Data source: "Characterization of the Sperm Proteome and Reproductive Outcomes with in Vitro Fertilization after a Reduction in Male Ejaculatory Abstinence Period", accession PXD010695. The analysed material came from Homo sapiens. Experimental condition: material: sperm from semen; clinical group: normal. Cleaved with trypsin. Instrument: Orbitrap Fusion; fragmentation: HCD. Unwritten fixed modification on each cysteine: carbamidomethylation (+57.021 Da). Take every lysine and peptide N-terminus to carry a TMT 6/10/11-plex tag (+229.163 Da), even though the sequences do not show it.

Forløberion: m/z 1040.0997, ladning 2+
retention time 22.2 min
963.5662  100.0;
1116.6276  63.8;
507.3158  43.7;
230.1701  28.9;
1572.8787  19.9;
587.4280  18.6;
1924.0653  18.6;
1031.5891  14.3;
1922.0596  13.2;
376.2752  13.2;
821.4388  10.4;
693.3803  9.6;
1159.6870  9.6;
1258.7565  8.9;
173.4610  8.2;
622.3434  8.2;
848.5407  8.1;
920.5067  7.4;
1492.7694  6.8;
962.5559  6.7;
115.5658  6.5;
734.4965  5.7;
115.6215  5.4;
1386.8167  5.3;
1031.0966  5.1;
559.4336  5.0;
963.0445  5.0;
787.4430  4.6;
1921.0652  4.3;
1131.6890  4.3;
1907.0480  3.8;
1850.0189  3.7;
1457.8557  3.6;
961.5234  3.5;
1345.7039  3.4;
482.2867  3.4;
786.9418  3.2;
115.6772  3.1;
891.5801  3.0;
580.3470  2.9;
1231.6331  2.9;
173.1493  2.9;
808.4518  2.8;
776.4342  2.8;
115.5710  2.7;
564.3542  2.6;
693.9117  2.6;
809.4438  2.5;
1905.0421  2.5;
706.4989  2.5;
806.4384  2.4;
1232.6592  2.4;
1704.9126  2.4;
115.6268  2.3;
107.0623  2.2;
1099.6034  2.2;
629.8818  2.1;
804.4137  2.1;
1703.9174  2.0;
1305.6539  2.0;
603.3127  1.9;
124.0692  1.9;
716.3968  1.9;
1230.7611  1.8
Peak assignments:
376.28	y1+ +K
507.32	y2+ +M
622.34	y3+ +D
693.38	y4+ +A
821.44	y5+ +Q
920.51	y6+ +V
1116.63	y8+ +PV
1345.70	y10+ +ND
1492.77	y11+ +F
587.43	b1+ +K
734.50	b2+ +F
848.54	b3+ +N
963.57	b4+ +D
1159.69	b6+ +PV
580.35	b6++
1258.76	b7+ +V
629.88	b7++
1386.82	b8+ +Q
693.91	b8++
1457.86	b9+ +A
1572.88	b10+ +D
786.94	b10++
1703.92	b11+ +M
804.41	y5-NH3+
1099.60	y8-NH3+
559.43	a1+
706.50	a2+
1131.69	a6+
1230.76	a7+
1031.10	prec-H2O++
1031.59	prec-NH3++
230.17	cleaved tag
787.44	b10++ isotope
1704.91	b11+ isotope
Suggested sequence: KFNDPVVQADMK
Probability correct: 99%
Runners-up: none close
Calculated monoisotopic mass: 2078.1803 Da | Error: +2.2 ppm | Intensity explained: 77% | Bonds covered: 10 of 11 | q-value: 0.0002 | Taxon: Homo sapiens | Precursor neutral mass: 2078.185 Da | Order taken from the database: P5-V6